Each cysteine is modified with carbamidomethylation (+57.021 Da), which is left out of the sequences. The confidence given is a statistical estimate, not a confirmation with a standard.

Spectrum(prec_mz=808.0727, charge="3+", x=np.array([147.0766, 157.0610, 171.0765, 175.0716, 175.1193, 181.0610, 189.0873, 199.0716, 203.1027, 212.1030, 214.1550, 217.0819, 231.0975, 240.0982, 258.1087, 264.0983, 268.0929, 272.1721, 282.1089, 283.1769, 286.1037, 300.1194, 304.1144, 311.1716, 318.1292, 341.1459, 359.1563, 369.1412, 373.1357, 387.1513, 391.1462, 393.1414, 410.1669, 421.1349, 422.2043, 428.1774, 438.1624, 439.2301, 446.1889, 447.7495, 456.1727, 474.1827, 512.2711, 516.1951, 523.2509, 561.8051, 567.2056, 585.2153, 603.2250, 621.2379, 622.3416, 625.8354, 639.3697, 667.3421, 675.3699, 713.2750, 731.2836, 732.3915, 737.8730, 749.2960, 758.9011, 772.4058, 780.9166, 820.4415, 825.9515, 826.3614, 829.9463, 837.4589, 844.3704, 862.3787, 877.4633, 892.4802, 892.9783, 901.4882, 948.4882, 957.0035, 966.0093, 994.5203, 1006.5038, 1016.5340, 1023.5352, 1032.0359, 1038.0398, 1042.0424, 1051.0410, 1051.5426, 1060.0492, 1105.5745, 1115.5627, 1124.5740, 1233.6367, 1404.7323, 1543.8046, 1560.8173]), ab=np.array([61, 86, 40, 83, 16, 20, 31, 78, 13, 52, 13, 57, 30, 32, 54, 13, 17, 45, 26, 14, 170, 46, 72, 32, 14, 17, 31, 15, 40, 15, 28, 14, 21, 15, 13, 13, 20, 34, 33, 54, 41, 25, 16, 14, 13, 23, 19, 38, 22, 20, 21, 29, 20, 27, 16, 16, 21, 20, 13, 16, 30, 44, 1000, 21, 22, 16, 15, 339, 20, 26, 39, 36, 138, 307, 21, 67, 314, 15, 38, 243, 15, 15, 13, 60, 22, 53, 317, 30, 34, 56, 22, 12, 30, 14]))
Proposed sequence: SSESTEQLPNVQVEGPTPNRPR, 99%
PTMs: none | Chemical formula: C100H164N32O38 | Theoretical neutral mass: 2421.1884 Da | Matched intensity: 82% | Bond coverage: 16 of 21 | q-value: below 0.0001 | Observed mass: 2421.196 Da | Residues the ladder does not order: G15-T17, P18-R20
Interpreted peaks: 175.1193 = y1, 272.1721 = y2, 639.3697 = y5, 447.7495 = y8 2+, 1023.5352 = y9, 512.2711 = y9 2+, 561.8051 = y10 2+, 625.8354 = y11 2+, 675.3699 = y12 2+, 732.3915 = y13 2+, 1560.8173 = y14, 780.9166 = y14 2+, 901.4882 = y16 2+, 966.0093 = y17 2+, 1016.5340 = y18 2+, 1060.0492 = y19 2+, 1124.5740 = y20 2+, 175.0716 = b2, 304.1144 = b3, 391.1462 = b4, 621.2379 = b6, 749.2960 = b7, 862.3787 = b8, 622.3416 = y5-NH3, 820.4415 = y7-NH3, 877.4633 = y8-NH3, 1006.5038 = y9-NH3, 1105.5745 = y10-NH3, 1233.6367 = y11-NH3, 1543.8046 = y14-NH3, 772.4058 = y14-NH3 2+, 892.4802 = y16-H2O 2+, 892.9783 = y16-NH3 2+, 957.0035 = y17-H2O 2+, 1051.0410 = y19-H2O 2+, 1051.5426 = y19-NH3 2+, 1115.5627 = y20-H2O 2+, 157.0610 = b2-H2O, 286.1037 = b3-H2O, 373.1357 = b4-H2O, 474.1827 = b5-H2O, 603.2250 = b6-H2O, 731.2836 = b7-H2O, 844.3704 = b8-H2O, 147.0766 = a2, 171.0765 = int. ST-H2O, 189.0873 = int. ST, 199.0716 = int. SE-H2O, 203.1027 = int. TE-CO, 212.1030 = int. PN, 217.0819 = int. SE, 231.0975 = int. TE, 240.0982 = int. EQ-H2O, 258.1087 = int. EQ, 300.1194 = int. EST-H2O, 311.1716 = int. PNV, 318.1292 = int. EST, 341.1459 = int. TEQ-H2O, 359.1563 = int. TEQ, 439.2301 = int. PNVQ, 446.1889 = int. STEQ, 667.3421 = int. PNVQVE

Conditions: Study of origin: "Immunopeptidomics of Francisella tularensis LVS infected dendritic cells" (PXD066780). MHC-II (I-Ab) complexes were immunoprecipitated with Y-3P antibody, acid-eluted and cleaned by SCX and C18 solid-phase extraction. Bacterial pellets were lysed in SDC and digested with Lys-C/trypsin. Nano-LC C18 reversed phase with positive-mode HCD DDA on a Q Exactive. Note that the peptides were measured with no protease digestion. The peptides were measured on Q Exactive.